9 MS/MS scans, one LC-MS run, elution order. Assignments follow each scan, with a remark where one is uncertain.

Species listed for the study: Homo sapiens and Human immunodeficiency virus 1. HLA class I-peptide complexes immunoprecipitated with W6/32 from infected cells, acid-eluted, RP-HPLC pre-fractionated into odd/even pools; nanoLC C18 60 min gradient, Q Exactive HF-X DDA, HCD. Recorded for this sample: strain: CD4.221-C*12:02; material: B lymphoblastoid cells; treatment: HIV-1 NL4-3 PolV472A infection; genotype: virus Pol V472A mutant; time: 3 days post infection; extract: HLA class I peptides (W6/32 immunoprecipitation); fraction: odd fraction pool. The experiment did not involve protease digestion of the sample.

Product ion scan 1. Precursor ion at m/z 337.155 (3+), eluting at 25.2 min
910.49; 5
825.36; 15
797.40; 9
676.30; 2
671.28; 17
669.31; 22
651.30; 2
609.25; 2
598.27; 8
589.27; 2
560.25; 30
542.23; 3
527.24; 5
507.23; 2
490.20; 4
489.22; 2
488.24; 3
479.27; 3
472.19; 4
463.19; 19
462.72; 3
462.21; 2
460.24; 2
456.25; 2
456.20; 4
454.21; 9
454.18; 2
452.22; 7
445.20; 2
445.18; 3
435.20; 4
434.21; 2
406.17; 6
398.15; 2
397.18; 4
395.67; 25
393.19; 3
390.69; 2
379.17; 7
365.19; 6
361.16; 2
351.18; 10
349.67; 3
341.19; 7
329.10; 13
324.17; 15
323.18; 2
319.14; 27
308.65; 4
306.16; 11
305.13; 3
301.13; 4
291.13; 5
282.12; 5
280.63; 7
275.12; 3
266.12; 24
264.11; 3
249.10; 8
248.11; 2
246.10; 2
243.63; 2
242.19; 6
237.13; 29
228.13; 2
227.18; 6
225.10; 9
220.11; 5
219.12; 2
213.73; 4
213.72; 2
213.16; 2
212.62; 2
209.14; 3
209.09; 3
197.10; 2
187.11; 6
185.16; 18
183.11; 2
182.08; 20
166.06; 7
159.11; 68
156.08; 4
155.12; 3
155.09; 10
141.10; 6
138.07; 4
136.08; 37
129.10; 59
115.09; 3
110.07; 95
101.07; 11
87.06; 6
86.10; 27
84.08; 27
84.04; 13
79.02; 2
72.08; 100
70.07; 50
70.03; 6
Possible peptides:
1) HSAPGGPSYH | very high
Marked peaks:
m/z 110.07: immonium H
m/z 70.07: immonium P
m/z 136.08: immonium Y
m/z 560.25: y5
m/z 319.14: y2
m/z 225.10: b2
m/z 280.63: y5^2+
m/z 365.19: a4
m/z 406.17: y3
m/z 301.13: y2-H2O
m/z 138.07: y1-H2O
m/z 156.08: y1
m/z 542.23: y5-H2O
m/z 393.19: b4
m/z 489.22: b6-H2O
m/z 197.10: a2
m/z 507.23: b6
Likely also present: VLKAAAHHY (3+, m/z 337.19): y1 182.08, b2 213.16, y3 456.20, y4 527.24, y5 598.27, y6 669.31, y7 797.40, y8 910.49

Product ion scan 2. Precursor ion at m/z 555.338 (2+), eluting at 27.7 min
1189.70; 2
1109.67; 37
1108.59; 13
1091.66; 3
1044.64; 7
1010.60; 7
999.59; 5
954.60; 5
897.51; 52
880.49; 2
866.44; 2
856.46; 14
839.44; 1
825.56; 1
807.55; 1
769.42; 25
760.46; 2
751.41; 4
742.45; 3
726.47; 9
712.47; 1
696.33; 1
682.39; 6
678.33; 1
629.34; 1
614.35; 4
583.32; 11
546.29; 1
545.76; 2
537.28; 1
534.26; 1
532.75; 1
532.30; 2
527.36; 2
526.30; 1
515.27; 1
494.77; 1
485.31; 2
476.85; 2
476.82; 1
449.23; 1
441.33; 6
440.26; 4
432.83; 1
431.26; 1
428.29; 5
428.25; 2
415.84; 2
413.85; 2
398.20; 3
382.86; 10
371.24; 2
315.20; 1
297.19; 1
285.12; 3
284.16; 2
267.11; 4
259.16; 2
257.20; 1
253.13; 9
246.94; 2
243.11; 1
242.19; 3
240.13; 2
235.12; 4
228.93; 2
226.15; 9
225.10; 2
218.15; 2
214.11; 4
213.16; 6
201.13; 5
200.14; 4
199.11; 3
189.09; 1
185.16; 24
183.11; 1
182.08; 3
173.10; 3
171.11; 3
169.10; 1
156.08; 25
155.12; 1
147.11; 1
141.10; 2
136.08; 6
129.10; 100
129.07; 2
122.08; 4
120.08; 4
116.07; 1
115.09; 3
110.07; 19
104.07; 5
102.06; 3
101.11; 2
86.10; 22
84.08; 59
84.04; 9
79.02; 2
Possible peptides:
1) VIKSVGKIEH | very high
Marked peaks:
m/z 84.08: immonium K-NH3
m/z 897.51: y8
m/z 1109.67: precursor
m/z 156.08: y1
m/z 769.42: y7
m/z 185.16: a2
m/z 86.10: immonium L/I
m/z 110.07: immonium H
m/z 583.32: y5
m/z 84.04: immonium E-H2O
m/z 1010.60: y9
m/z 213.16: b2
m/z 682.39: y6
m/z 954.60: b9
m/z 428.29: b4
m/z 440.26: y8-H2O^2+
m/z 267.11: y2-H2O
m/z 751.41: y7-H2O
m/z 102.06: immonium E
m/z 398.20: y3
m/z 285.12: y2
m/z 101.11: immonium K
m/z 880.49: y8-NH3
m/z 527.36: b5
m/z 428.25: GKIE internal
m/z 712.47: b7
m/z 526.30: y4
m/z 825.56: b8
m/z 315.20: KSV internal
m/z 807.55: b8-H2O
m/z 297.19: KSV-H2O internal

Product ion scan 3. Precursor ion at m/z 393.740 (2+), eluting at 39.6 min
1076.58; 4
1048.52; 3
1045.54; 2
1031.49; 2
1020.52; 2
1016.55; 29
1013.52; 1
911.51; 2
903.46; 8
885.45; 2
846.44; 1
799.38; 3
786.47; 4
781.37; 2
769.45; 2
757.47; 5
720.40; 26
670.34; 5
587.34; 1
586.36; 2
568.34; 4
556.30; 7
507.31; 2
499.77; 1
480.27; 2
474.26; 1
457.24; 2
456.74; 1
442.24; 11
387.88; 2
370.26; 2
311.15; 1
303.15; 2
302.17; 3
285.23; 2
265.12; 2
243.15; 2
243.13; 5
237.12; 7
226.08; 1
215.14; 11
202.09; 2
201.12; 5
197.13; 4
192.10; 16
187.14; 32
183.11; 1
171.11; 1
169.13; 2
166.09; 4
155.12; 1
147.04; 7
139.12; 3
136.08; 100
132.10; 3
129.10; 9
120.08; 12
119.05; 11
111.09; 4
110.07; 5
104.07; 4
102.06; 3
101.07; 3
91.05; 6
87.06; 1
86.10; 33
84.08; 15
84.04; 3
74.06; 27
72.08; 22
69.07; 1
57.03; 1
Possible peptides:
1) KALASPSL | moderate
Marked peaks:
m/z 86.10: immonium L/I
m/z 84.08: immonium K-NH3
m/z 201.12: y2-H2O
m/z 568.34: b6
m/z 786.47: precursor
m/z 132.10: y1
m/z 285.23: a3
m/z 183.11: b2-NH3
m/z 474.26: y5
m/z 587.34: y6
Likely also present: YTIENPRHF (3+, m/z 392.87): y1 166.09, b2 265.12, y2 303.15, y4 556.30, y5 670.34, y6 799.38, y8 1013.52

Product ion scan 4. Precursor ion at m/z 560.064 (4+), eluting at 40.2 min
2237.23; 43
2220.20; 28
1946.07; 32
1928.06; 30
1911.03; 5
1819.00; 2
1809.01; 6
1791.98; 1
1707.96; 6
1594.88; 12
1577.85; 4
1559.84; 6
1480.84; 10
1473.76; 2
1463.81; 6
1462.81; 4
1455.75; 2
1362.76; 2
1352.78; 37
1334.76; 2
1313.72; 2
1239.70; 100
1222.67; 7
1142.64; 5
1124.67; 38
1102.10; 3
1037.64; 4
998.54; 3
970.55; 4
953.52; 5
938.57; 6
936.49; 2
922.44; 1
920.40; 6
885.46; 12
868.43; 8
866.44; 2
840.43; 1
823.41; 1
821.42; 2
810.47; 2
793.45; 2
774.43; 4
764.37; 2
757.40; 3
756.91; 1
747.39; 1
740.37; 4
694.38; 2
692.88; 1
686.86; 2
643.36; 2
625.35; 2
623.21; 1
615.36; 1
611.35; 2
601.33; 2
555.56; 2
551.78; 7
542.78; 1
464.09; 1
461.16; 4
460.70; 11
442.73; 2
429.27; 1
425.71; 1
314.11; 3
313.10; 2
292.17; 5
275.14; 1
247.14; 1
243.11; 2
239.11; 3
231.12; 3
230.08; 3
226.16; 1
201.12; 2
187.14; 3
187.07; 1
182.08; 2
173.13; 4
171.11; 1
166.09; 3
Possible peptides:
1) YKHTLNQIDSVKVWPRRP | very high
Marked peaks:
m/z 1239.70: y10
m/z 2237.23: precursor
m/z 1124.67: y9
m/z 1352.78: y11
m/z 1946.07: y16
m/z 1928.06: y16-H2O
m/z 885.46: b7
m/z 1594.88: y13
m/z 1480.84: y12
m/z 868.43: b7-NH3
m/z 1222.67: y10-NH3
m/z 1707.96: y14
m/z 1463.81: y12-NH3
m/z 1809.01: y15
m/z 938.57: y7
m/z 292.17: b2
m/z 1037.64: y8
m/z 970.55: a8
m/z 1577.85: y13-NH3
m/z 740.37: b6-NH3
m/z 998.54: b8
m/z 757.40: b6
m/z 239.11: HT internal
m/z 611.35: y10-H2O^2+
m/z 625.35: b5-H2O
m/z 643.36: b5
m/z 694.38: y5-NH3
m/z 243.11: NQ internal
m/z 555.56: precursor-H2O^4+
m/z 810.47: y6
m/z 1334.76: y11-H2O
m/z 793.45: y6-NH3
m/z 275.14: b2-NH3
m/z 615.36: a5

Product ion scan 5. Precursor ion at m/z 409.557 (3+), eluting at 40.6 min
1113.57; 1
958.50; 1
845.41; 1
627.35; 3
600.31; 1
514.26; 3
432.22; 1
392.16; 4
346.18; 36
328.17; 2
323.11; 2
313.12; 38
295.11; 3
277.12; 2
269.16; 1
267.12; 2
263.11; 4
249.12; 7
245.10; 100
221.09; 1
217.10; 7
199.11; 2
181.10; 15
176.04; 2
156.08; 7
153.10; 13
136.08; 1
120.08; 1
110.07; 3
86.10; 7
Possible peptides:
1) ILREDPAYLH | high
Marked peaks:
m/z 86.10: immonium L/I
m/z 156.08: y1
m/z 110.07: immonium H
m/z 627.35: b5
m/z 600.31: y5
m/z 1113.57: y9
m/z 958.50: b8
m/z 136.08: immonium Y
m/z 432.22: y3
m/z 269.16: y2

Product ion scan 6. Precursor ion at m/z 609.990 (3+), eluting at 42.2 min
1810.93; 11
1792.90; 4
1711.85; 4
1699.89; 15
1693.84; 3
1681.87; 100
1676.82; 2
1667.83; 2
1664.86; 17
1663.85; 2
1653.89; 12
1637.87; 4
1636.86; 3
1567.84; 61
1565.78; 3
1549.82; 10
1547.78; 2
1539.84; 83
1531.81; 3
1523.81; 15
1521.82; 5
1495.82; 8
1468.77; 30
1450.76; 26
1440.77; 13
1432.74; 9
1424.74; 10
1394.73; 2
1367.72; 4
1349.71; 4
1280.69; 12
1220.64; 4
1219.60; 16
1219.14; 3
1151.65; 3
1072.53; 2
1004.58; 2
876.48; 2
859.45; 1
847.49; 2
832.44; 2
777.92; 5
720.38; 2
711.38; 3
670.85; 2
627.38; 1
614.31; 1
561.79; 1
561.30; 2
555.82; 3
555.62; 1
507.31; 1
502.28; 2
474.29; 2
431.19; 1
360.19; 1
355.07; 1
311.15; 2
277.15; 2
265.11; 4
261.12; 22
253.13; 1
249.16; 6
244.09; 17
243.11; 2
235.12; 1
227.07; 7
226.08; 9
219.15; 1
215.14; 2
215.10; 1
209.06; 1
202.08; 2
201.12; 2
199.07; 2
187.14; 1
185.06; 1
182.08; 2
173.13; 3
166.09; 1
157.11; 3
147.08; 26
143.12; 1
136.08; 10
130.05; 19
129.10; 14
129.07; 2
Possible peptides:
1) RPTFFARKFESTVNQ | very high
Marked peaks:
m/z 1681.87: b14
m/z 1539.84: a13
m/z 1567.84: b13
m/z 1468.77: b12
m/z 147.08: y1
m/z 1450.76: b12-H2O
m/z 261.12: y2
m/z 130.05: y1-NH3
m/z 244.09: y2-NH3
m/z 1664.86: b14-NH3
m/z 1440.77: a12
m/z 1653.89: a14
m/z 1280.69: b10
m/z 1549.82: b13-H2O
m/z 1367.72: b11
m/z 1349.71: b11-H2O
m/z 1151.65: b9
m/z 173.13: TV-CO internal
m/z 243.11: y2-H2O
m/z 720.38: b6
m/z 832.44: b14-H2O^2+
m/z 201.12: TV internal
m/z 876.48: b7
m/z 502.28: b4
m/z 129.07: y1-H2O
m/z 1004.58: b8
m/z 859.45: b7-NH3
m/z 360.19: y3

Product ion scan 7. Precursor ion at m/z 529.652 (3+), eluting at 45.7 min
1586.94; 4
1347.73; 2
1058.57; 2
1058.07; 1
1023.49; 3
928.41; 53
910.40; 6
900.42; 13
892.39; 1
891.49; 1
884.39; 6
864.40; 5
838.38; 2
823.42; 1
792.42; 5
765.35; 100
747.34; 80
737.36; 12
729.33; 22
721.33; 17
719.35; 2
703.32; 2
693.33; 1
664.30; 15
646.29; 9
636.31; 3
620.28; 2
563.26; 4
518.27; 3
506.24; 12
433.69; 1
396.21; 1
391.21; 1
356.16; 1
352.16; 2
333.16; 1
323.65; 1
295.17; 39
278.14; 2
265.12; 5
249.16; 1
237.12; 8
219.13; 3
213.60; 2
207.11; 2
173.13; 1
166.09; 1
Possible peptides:
1) RAKLLNVGFQEALK | low
Marked peaks:
m/z 792.42: y7
m/z 1586.94: precursor
m/z 891.49: y8

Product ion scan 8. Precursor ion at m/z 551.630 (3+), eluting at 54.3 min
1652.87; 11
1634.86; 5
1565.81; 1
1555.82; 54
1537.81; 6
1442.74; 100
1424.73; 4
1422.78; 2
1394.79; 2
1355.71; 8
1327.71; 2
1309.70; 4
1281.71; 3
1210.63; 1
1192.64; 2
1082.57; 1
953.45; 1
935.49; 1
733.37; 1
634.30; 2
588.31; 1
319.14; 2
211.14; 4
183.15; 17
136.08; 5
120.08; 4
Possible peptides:
1) PLSYTRFSLARQVD | high
Marked peaks:
m/z 1442.74: y12
m/z 1555.82: y13
m/z 183.15: a2
m/z 1652.87: precursor
m/z 1355.71: y11
m/z 1537.81: y13-H2O
m/z 136.08: immonium Y
m/z 120.08: immonium F
m/z 211.14: b2
m/z 1424.73: y12-H2O
m/z 1192.64: y10
m/z 935.49: y8
m/z 588.31: y5

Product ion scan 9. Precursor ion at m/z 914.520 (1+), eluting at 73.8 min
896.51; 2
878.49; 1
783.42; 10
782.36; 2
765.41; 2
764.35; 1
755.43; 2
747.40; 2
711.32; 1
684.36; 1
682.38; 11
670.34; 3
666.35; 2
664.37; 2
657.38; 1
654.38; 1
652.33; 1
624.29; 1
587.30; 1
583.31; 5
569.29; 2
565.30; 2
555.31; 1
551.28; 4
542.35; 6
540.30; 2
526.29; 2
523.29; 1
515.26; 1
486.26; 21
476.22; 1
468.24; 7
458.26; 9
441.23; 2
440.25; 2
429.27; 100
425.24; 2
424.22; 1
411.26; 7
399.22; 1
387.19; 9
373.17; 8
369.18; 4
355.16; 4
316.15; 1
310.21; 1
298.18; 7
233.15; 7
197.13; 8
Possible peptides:
1) SAVDLPVTL | high
2) LDSGLPSLL | very low
The evidence is split between these peptides.
Marked peaks, assuming the first:
m/z 429.27: y4
m/z 486.26: b5
m/z 682.38: b7
m/z 783.42: b8
m/z 458.26: a5
m/z 373.17: b4
m/z 233.15: y2
m/z 298.18: PVT internal
m/z 411.26: y4-H2O
m/z 468.24: b5-H2O
m/z 542.35: y5
m/z 583.31: b6
m/z 355.16: b4-H2O
m/z 896.51: precursor-H2O
m/z 565.30: b6-H2O
m/z 765.41: b8-H2O
m/z 425.24: VDLP internal
m/z 664.37: b7-H2O
m/z 755.43: a8
m/z 654.38: a7
m/z 399.22: AVDL internal
m/z 555.31: a6
m/z 657.38: y6
m/z 310.21: LPV internal